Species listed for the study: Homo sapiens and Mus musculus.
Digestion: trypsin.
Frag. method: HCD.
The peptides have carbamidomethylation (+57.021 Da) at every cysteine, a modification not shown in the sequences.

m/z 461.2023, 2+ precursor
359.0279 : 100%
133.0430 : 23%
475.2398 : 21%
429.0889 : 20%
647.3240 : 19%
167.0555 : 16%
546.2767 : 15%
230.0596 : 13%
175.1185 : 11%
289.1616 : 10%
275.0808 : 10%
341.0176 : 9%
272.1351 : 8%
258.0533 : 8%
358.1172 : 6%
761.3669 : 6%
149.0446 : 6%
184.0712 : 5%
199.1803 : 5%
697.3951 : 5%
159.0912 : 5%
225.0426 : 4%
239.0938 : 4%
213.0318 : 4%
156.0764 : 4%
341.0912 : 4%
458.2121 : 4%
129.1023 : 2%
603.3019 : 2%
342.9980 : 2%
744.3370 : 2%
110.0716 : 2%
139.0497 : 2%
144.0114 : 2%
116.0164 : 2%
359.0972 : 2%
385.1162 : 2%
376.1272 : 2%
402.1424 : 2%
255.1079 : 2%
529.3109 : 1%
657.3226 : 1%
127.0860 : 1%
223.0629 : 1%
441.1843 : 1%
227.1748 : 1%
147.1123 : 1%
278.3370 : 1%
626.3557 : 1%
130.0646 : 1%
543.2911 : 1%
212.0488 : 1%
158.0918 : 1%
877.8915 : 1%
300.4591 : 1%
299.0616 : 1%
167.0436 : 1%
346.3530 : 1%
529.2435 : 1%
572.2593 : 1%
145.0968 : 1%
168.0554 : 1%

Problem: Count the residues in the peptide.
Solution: 7 residues.

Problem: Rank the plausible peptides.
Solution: CNTAWNR (confidence 0.99)

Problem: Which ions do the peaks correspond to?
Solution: 175.1185 y1, 289.1616 y2, 475.2398 y3, 546.2767 y4, 647.3240 y5, 761.3669 y6, 275.0808 b2, 376.1272 b3, 158.0918 y1-NH3, 272.1351 y2-NH3, 458.2121 y3-NH3, 744.3370 y6-NH3, 258.0533 b2-NH3, 358.1172 b3-H2O, 359.0972 b3-NH3, 133.0430 a1, 159.0912 imm(W)

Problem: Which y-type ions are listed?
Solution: y1, y2, y3, y4, y5 and y6.